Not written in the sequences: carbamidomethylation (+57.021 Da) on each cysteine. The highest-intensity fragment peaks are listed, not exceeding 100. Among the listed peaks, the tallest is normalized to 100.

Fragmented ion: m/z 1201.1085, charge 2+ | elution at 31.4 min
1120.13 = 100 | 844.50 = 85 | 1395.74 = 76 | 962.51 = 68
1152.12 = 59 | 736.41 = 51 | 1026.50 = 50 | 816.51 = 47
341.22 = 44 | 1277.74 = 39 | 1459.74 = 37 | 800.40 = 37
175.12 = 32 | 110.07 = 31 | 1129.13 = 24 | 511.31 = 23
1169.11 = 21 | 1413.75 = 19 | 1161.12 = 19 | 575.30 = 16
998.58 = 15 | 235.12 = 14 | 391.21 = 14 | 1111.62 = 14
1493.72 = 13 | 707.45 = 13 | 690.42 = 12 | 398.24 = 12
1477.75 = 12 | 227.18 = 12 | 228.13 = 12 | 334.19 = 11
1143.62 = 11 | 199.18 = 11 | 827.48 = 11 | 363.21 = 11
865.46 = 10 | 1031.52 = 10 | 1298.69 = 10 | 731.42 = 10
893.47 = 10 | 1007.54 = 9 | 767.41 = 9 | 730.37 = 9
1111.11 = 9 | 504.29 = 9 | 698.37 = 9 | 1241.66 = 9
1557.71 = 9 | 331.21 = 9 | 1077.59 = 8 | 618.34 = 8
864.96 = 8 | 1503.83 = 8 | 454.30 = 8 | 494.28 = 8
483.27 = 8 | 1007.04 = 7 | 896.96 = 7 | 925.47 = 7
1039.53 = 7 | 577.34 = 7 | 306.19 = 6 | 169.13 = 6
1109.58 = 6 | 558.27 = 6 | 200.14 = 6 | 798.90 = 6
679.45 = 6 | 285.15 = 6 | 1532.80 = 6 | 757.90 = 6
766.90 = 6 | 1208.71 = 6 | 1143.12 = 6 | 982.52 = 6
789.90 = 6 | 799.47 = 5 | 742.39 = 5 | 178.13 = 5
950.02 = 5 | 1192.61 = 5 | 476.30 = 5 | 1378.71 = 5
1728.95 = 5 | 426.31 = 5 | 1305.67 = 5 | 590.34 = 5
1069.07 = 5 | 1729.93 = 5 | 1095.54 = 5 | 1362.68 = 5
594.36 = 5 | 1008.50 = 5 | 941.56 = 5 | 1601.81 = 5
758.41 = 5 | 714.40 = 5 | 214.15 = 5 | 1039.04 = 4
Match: IINLGPVHPGPLS(+79.97)PEPQPM(+15.99)GVR
P(correct): 99%
Could also be: nothing close
PTMs: phosphorylation on S13 and oxidation on M19
Formula: C104H170N29O32PS
Theoretical neutral mass: 2400.2025 Da
Cleavages seen: 13 of 21
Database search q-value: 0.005
Protein: Type 1 phosphatidylinositol 4,5-bisphosphate 4-phosphatase (PIP4P1, Q86T03)
Measured neutral mass: 2400.202 Da
Residues the ladder does not order: G5-V7, P11-L12, P14-E15, P16-Q17, P18-M19, G20-V21
Fragment ions: immonium H (110.07) | y1 (175.12) | a2 (199.18) | int(IN-CO) (200.14) | b2 (227.18) | int(IN) (228.13) | int(HP) (235.12) | int(NLG) (285.15) | y3 (331.21) | int(PVH) (334.19) | b3 (341.22) | int(GPVH) (391.21) | int(INLG) (398.24) | a4 (426.31) | b4 (454.30) | y5-NH3 (558.27) | y5 (575.30) | a7 (679.45) | b7-NH3 (690.42) | b7 (707.45) | y14-H3PO4^2+ (730.37) | y7-CH4SO (736.41) | y15-H3PO4^2+ (798.90) | y7 (800.40) | a8 (816.51) | b8-NH3 (827.48) | b8 (844.50) | y17-H3PO4^2+ (896.96) | y18-H3PO4^2+ (925.47) | b9 (941.56) | y9-CH4SO (962.51) | b10 (998.58) | y9-H2O (1008.50) | y9 (1026.50) | y20-H3PO4^2+ (1039.04) | parent-H3PO4^2+ (1152.12) | parent-CH4SO^2+ (1169.11) | b12 (1208.71) | b13-H3PO4 (1277.74) | y12-H3PO4 (1305.67) | y13-H3PO4 (1362.68) | y14-H3PO4 (1459.74) | y14-CH4SO (1493.72) | b15-H3PO4 (1503.83) | y14 (1557.71) | b15 (1601.81) | b17-H3PO4 (1728.95)

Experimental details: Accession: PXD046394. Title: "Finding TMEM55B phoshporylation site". Taxonomy: Homo sapiens. Sample details: strain: U2OS; material: cells; genotype: TMEM55B wild type-GFP expression (adenovirus); treatment: sodium arsenite; dose: 300 µM; time: 2 h; extract: GFP pull-down, gel band, chymotrypsin digest. These are HCD spectra acquired on Orbitrap Fusion Lumos.